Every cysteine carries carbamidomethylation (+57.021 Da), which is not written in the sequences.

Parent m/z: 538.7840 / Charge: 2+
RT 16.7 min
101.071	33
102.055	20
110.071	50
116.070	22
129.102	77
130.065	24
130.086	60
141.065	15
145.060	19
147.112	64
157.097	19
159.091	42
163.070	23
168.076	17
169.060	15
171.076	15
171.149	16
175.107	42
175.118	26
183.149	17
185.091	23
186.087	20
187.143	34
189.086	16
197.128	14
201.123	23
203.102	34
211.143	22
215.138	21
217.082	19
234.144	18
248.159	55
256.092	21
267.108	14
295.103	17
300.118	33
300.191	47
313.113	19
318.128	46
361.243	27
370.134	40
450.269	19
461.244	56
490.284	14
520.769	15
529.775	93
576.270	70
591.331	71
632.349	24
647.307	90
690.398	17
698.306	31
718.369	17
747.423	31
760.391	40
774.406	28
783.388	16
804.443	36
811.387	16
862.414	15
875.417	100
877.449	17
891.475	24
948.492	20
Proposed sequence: QGSGGVTELTK
Confidence in the match: 99%
PTMs: none
Precursor error: +2.3 ppm
Bond coverage: 10 of 10
From protein: Intraflagellar transport protein 57 homolog (LOC116303133, A0A6P8IPT5)
Location: 319-329
Measured neutral mass: 1075.553 Da
Stretches of unproven order: none
Peaks accounted for:
* 101.07 = a1
* 102.06 = imm E
* 129.10 = y1-H2O
* 130.09 = y1-NH3
* 147.11 = y1
* 168.08 = b2-H2O
* 169.06 = b2-NH3
* 186.09 = b2
* 248.16 = y2
* 256.09 = b3-NH3
* 313.11 = b4-NH3
* 361.24 = y3
* 370.13 = b5-NH3
* 490.28 = y4
* 529.78 = p-H2O^2+
* 591.33 = y5
* 690.40 = y6
* 698.31 = b8-H2O
* 747.42 = y7
* 804.44 = y8
* 811.39 = b9-H2O
* 891.48 = y9
* 948.49 = y10

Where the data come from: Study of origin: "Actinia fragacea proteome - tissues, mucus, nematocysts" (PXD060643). This one is from Actinia fragacea. Sample details: extract: SDT buffer protein extract, trypsin digest. Proteins were subjected to digestion with trypsin. Spectra from Q Exactive HF.